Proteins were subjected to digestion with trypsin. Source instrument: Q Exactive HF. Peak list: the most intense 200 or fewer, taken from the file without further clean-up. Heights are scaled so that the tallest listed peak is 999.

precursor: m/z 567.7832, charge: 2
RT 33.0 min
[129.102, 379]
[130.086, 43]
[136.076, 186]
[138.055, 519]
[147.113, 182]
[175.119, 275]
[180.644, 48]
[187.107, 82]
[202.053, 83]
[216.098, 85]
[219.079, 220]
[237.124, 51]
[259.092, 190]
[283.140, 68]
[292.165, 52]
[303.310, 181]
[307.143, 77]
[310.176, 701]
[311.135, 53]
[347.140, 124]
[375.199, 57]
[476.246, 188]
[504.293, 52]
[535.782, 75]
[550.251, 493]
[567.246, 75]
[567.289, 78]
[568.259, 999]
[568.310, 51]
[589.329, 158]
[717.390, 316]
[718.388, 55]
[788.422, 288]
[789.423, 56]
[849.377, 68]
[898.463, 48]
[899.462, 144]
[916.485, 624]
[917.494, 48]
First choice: SMQAQITAER 80%; else AM[Oxidation]QAQITAER 5%
Another sequence also explains some of the peaks.
Peak identities, taking the likeliest candidate: {"175.119": "y1", "219.079": "b2", "347.140": "b3", "375.199": "y3", "476.246": "y4", "589.329": "y5", "717.390": "y6", "718.388": "y6 isotope", "788.422": "y7", "789.423": "y7 isotope", "899.462": "y8-NH3", "916.485": "y8", "917.494": "y8 isotope"}